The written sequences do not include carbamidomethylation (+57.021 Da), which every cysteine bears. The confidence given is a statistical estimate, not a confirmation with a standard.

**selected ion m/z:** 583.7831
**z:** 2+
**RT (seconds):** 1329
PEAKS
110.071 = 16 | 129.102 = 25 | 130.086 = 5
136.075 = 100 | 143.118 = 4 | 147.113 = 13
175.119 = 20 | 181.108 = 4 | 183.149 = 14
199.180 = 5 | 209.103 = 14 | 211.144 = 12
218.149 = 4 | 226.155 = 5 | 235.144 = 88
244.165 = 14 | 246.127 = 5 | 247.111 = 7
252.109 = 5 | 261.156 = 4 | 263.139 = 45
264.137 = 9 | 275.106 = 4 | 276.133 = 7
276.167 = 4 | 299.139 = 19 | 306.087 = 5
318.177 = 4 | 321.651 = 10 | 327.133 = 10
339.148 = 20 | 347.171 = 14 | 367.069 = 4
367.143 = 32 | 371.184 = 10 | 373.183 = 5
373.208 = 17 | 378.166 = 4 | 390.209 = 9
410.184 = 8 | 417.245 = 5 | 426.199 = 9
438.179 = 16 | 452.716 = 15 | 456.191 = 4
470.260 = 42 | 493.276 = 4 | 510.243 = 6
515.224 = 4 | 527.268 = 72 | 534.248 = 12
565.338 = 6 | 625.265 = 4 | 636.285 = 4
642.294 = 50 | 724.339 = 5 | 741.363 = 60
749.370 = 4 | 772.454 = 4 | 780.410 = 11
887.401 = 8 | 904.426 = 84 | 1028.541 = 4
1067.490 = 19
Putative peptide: VYYVN(deam)HNTR
Match confidence: moderate, 75%
Runners-up: VYYVDHNTR [very weak, 25%]
The fragments do not clearly separate these candidates.
Peak labels (top candidate): 175.119 (y1), 276.167 (y2), 390.209 (y3), 527.268 (y4), 264.137 (y4(2+)), 642.294 (y5), 321.651 (y5(2+)), 741.363 (y6), 371.184 (y6(2+)), 904.426 (y7), 452.716 (y7(2+)), 1067.490 (y8), 534.248 (y8(2+)), 263.139 (b2), 426.199 (b3), 373.183 (y3-NH3), 510.243 (y4-NH3), 625.265 (y5-NH3), 724.339 (y6-NH3), 887.401 (y7-NH3), 235.144 (a2), 252.109 (internal HN), 299.139 (internal YY-CO), 327.133 (internal YY), 378.166 (internal YVN(deam)), 515.224 (internal YVN(deam)H), 110.071 (imm H), 136.075 (imm Y)

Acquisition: The sample originates from Homo sapiens. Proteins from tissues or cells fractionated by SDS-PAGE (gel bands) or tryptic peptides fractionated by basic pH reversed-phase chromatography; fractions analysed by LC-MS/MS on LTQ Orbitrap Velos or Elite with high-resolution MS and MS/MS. The sample: clinical group: histologically normal; time: adult; material: prostate; extract: basic reversed-phase peptide fractionation; method: basic reversed-phase fractionation, LTQ Orbitrap Elite; fraction: 03. Digestion enzyme: trypsin. Fragmentation type: HCD.